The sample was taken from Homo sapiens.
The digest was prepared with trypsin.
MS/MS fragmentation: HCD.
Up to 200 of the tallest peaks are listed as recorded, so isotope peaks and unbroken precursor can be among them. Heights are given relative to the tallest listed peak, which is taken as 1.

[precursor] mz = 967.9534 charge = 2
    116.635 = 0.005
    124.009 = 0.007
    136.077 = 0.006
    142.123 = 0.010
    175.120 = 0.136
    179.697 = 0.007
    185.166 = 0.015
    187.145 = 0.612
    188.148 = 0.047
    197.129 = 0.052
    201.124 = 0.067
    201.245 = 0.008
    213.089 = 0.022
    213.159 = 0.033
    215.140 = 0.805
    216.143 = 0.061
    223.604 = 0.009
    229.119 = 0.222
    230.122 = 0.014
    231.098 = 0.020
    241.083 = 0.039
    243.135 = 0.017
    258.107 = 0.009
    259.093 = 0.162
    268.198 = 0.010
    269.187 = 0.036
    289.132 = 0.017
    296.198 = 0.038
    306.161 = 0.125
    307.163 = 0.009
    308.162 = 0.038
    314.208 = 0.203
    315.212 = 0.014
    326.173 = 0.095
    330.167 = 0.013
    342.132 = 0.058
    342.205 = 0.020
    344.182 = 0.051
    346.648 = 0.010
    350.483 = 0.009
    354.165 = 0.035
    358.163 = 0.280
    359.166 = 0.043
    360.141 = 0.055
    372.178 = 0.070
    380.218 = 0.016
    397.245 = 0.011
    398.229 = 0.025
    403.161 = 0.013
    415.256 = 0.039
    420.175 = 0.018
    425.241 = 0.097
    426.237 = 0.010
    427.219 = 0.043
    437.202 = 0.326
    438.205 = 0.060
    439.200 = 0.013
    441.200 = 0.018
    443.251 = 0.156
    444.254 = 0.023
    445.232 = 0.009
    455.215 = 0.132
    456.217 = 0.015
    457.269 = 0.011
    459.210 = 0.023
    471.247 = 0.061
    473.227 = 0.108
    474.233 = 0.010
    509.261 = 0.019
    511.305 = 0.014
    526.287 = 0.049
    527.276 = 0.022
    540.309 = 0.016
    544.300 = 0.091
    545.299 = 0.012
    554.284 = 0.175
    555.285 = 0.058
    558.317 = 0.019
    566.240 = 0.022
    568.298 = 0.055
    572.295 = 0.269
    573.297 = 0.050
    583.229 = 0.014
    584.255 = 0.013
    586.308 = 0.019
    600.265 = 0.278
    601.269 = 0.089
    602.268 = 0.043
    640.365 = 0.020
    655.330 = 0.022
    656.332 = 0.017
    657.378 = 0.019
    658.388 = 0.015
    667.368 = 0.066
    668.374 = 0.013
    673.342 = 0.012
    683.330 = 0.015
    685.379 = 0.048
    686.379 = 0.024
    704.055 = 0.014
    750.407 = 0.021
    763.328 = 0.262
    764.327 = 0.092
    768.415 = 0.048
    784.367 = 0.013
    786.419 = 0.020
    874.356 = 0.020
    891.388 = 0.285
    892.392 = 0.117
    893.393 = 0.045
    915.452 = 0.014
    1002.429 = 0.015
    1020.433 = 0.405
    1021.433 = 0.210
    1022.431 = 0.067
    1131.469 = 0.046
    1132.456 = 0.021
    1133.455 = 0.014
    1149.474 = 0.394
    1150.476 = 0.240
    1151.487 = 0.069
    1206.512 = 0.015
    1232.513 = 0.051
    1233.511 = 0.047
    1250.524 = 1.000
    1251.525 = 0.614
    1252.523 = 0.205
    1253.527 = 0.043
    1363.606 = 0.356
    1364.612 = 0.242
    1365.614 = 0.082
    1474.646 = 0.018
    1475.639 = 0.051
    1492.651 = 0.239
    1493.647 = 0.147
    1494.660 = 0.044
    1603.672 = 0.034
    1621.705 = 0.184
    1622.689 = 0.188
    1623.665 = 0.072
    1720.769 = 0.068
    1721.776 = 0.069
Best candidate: TLVEEITEEQYYMMR (0.99)
Mods: none | Chemical formula: C84H131N19O29S2 | Calculated monoisotopic mass: 1933.8802 Da | Precursor error: +6.2 ppm | Cleavages seen: 13 of 14
Fragment annotation: y1 = 175.120; y2 = 306.161; y3 = 437.202; y4 = 600.265; y5 = 763.328; y6 = 891.388; y7 = 1020.433; y8 = 1149.474; y9 = 1250.524; y10 = 1363.606; y11 = 1492.651; y12 = 1621.705; y13 = 1720.769; b2 = 215.140; b3 = 314.208; b4 = 443.251; b5 = 572.295; b6 = 685.379; b7 = 786.419; y2-NH3 = 289.132; y3-NH3 = 420.175; y6-NH3 = 874.356; y7-H2O = 1002.429; y8-H2O = 1131.469; y8-NH3 = 1132.456; y8-H2O 2+ = 566.240; y9-H2O = 1232.513; y11-H2O = 1474.646; y12-H2O = 1603.672; b2-H2O = 197.129; b3-H2O = 296.198; b4-H2O = 425.241; b5-H2O = 554.284; b6-H2O = 667.368; b7-H2O = 768.415; a2 = 187.145; a4 = 415.256; a5 = 544.300; int LV-CO = 185.166; int VE-CO = 201.124; int TE-H2O = 213.089; int LV = 213.159; int VE = 229.119; int TE = 231.098; int EE-H2O = 241.083; int EI = 243.135; int EQ = 258.107; int EE = 259.093; int EIT-H2O = 326.173; int TEE-H2O = 342.132; int LVE = 342.205; int EIT = 344.182; int EEI-H2O = 354.165; int VEE = 358.163; int TEE = 360.141; int EEI = 372.178; int LVEE = 471.247; int EEIT = 473.227; immonium Y = 136.077; a2 M+1 = 188.148; b2 M+1 = 216.143; int VE M+1 = 230.122; y2 M+1 = 307.163; b3 M+1 = 315.212; int VEE M+1 = 359.166; y3 M+1 = 438.205; b4 M+1 = 444.254; int EEIT M+1 = 474.233; a5 M+1 = 545.299; b5-H2O M+1 = 555.285; b5 M+1 = 573.297; y4 M+1 = 601.269; y4 M+2 = 602.268; b6-H2O M+1 = 668.374; b6 M+1 = 686.379; y5 M+1 = 764.327; y6 M+1 = 892.392; y6 M+2 = 893.393; y7 M+1 = 1021.433; y7 M+2 = 1022.431; y8-NH3 M+1 = 1133.455; y8 M+1 = 1150.476; y8 M+2 = 1151.487; y9-H2O M+1 = 1233.511; y9 M+1 = 1251.525; y9 M+2 = 1252.523; y9 M+3 = 1253.527; y10 M+1 = 1364.612; y10 M+2 = 1365.614; y11 M+1 = 1493.647; y11 M+2 = 1494.660; y13 M+1 = 1721.776